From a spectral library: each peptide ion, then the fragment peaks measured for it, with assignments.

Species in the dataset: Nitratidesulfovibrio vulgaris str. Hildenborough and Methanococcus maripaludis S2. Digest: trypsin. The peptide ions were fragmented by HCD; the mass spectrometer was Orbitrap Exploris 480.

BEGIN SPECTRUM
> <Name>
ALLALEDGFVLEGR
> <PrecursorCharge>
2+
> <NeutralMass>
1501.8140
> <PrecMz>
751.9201
m/z 102.06 (2) immonium E | m/z 104.05 (5) | m/z 110.07 (6) | m/z 113.50 (3) | m/z 120.08 (6) immonium F | m/z 126.07 (2)
m/z 129.10 (15) | m/z 130.09 (2) | m/z 133.95 (2) | m/z 133.96 (3) | m/z 136.08 (9) | m/z 143.12 (2)
m/z 147.11 (4) | m/z 157.13 (36) a2 | m/z 157.15 (2) | m/z 171.11 (3) | m/z 173.13 (2) | m/z 175.12 (5) y1
m/z 183.15 (3) | m/z 185.13 (56) b2 | m/z 185.16 (2) | m/z 199.18 (4) int(LL-CO) | m/z 201.12 (2) | m/z 211.15 (4)
m/z 213.16 (3) int(VL) | m/z 215.14 (2) int(LE-CO) | m/z 226.16 (3) | m/z 227.18 (3) int(LL) | m/z 232.14 (19) y2 | m/z 243.14 (4) int(LE)
m/z 244.17 (14) | m/z 253.19 (10) | m/z 256.17 (9) | m/z 298.17 (3) | m/z 298.21 (62) b3 | m/z 314.17 (3) int(ALE)
m/z 324.23 (2) | m/z 326.21 (4) | m/z 341.26 (7) a4 | m/z 358.16 (4) int(LED) | m/z 361.18 (13) y3 | m/z 366.28 (3)
m/z 369.19 (3) | m/z 369.25 (43) b4 | m/z 383.30 (2) | m/z 385.21 (2) | m/z 411.30 (2) int(LLAL) | m/z 427.25 (3) int(LALE)
m/z 437.32 (4) | m/z 453.27 (3) | m/z 454.34 (4) | m/z 461.16 (7) | m/z 474.27 (20) y4 | m/z 482.34 (5) b5
m/z 494.23 (5) | m/z 498.29 (5) | m/z 504.25 (2) | m/z 542.28 (3) | m/z 567.79 (2) y10^2 | m/z 573.34 (18) y5
m/z 593.25 (4) | m/z 594.87 (16) | m/z 605.26 (3) | m/z 619.28 (2) | m/z 622.37 (3) | m/z 624.22 (2)
m/z 629.23 (5) | m/z 633.30 (2) | m/z 636.83 (2) | m/z 687.76 (4) | m/z 720.41 (11) y6 | m/z 724.32 (11)
m/z 732.36 (2) | m/z 734.30 (9) | m/z 735.44 (10) | m/z 743.30 (2) | m/z 746.38 (3) | m/z 774.41 (2)
m/z 777.43 (51) y7 | m/z 878.39 (4) | m/z 890.50 (2) | m/z 892.46 (61) y8 | m/z 930.49 (3) b9 | m/z 936.48 (2)
m/z 943.43 (2) | m/z 945.58 (3) | m/z 1003.49 (9) y9-H2O | m/z 1021.22 (3) | m/z 1021.50 (100) y9 | m/z 1021.78 (2)
m/z 1042.50 (2) | m/z 1091.67 (3) | m/z 1116.58 (3) | m/z 1134.58 (77) y10 | m/z 1177.65 (2) | m/z 1187.59 (2)
m/z 1188.72 (4) | m/z 1205.62 (68) y11 | m/z 1259.70 (2) | m/z 1318.70 (16) y12
END SPECTRUM
Assignment confidence: 99%

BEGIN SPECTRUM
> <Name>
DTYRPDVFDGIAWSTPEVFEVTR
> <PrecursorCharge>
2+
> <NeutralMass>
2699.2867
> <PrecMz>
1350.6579
m/z 120.08 (4) immonium F | m/z 123.28 (3) | m/z 123.38 (3) | m/z 123.39 (4) | m/z 129.10 (7) | m/z 136.08 (6) immonium Y
m/z 143.80 (4) | m/z 150.12 (17) | m/z 150.14 (37) | m/z 150.15 (6) | m/z 150.17 (27) | m/z 150.19 (52)
m/z 150.23 (11) | m/z 150.25 (20) | m/z 175.12 (13) y1 | m/z 303.15 (4) | m/z 350.14 (3) | m/z 375.24 (11) y3
m/z 418.23 (3) | m/z 419.16 (4) | m/z 504.28 (3) y4 | m/z 518.23 (7) | m/z 536.25 (21) b4 | m/z 633.31 (5) b5
m/z 651.33 (6) | m/z 676.34 (3) | m/z 748.33 (49) b6 | m/z 750.42 (8) y6 | m/z 847.40 (8) b7 | m/z 866.43 (11)
m/z 959.50 (3) | m/z 976.51 (9) y8 | m/z 994.48 (10) | m/z 1038.55 (3) | m/z 1077.57 (4) y9 | m/z 1082.54 (3)
m/z 1109.19 (5) | m/z 1109.50 (100) b9 | m/z 1110.50 (100) b9 13C | m/z 1116.57 (6) | m/z 1135.27 (3) | m/z 1142.58 (3)
m/z 1161.11 (3) | m/z 1161.59 (3) | m/z 1164.58 (7) y10 | m/z 1166.56 (3) | m/z 1172.63 (3) | m/z 1173.28 (3)
m/z 1196.63 (4) | m/z 1236.62 (4) | m/z 1240.20 (3) | m/z 1243.14 (4) | m/z 1243.62 (6) | m/z 1252.61 (4)
m/z 1271.64 (4) | m/z 1277.62 (4) | m/z 1280.63 (6) | m/z 1284.00 (5) | m/z 1284.33 (5) | m/z 1284.66 (6)
m/z 1293.11 (3) | m/z 1293.19 (4) | m/z 1293.65 (62) | m/z 1311.64 (4) | m/z 1320.17 (7) | m/z 1321.14 (4)
m/z 1323.65 (8) | m/z 1327.23 (4) | m/z 1327.68 (9) | m/z 1328.70 (5) | m/z 1329.15 (29) | m/z 1333.67 (11)
m/z 1334.14 (4) | m/z 1334.70 (3) | m/z 1336.64 (4) | m/z 1340.01 (4) | m/z 1342.16 (38) | m/z 1342.66 (69)
m/z 1344.09 (3) | m/z 1345.34 (8) | m/z 1345.69 (9) | m/z 1346.02 (7) | m/z 1346.36 (6) | m/z 1352.59 (27)
m/z 1353.05 (5) | m/z 1398.70 (4) | m/z 1421.71 (5) y12 | m/z 1422.68 (4) | m/z 1465.78 (4) | m/z 1529.80 (4)
m/z 1537.72 (6) | m/z 1591.82 (36) y14 | m/z 1592.82 (73) | m/z 1702.39 (7) | m/z 1707.81 (4) | m/z 1725.85 (5)
m/z 1952.04 (3) | m/z 1952.98 (5) y17 | m/z 1953.99 (11) y17 13C | m/z 1954.97 (6)
END SPECTRUM
Assignment confidence: 99%